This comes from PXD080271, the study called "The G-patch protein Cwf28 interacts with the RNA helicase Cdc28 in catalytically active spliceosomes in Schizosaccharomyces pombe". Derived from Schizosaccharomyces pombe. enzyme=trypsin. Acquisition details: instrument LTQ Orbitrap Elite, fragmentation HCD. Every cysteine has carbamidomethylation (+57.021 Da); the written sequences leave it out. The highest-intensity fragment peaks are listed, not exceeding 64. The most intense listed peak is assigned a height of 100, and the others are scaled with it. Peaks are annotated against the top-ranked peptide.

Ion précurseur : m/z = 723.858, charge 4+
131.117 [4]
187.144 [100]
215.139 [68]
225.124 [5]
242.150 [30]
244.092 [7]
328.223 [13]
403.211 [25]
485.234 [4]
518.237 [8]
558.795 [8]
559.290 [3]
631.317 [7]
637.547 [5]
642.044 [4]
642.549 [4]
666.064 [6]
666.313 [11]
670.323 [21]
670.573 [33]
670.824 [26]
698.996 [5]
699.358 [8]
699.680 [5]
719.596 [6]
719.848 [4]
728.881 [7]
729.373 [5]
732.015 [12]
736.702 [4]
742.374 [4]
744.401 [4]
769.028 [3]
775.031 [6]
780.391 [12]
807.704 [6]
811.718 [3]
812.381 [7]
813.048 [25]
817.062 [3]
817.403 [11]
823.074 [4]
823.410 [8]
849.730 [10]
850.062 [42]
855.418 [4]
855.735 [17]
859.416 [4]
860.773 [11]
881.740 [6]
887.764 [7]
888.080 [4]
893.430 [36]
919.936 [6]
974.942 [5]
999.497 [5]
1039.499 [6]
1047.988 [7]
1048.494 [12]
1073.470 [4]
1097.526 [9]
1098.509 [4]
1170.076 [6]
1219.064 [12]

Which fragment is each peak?
187.144 a2 | 215.139 b2 | 242.150 int IQ | 244.092 int NE | 328.223 b3 | 403.211 y3 | 485.234 int IQNE | 518.237 y4 | 558.795 y9^2 | 631.317 y5 | 670.323 y22^4 | 670.573 y22^4 M+1 | 670.824 y22^4 M+2 | 698.996 y17^3 | 699.358 b6 | 719.596 precursor-NH3^4 | 719.848 precursor-NH3^4 M+1 | 728.881 y12^2 | 732.015 y18^3 | 744.401 y6 | 775.031 y19^3 | 812.381 y13^2 | 813.048 y20^3 | 855.735 y21^3 | 893.430 y22^3 | 974.942 y16-NH3^2 | 1047.988 y17^2 | 1048.494 y17^2 M+1 | 1097.526 y18^2 | 1170.076 y20-H3PO4^2 | 1219.064 y20^2

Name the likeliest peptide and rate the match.
TIIQNEVEQTLS(ph)PKDEKDLLDPMR
How sure: 95%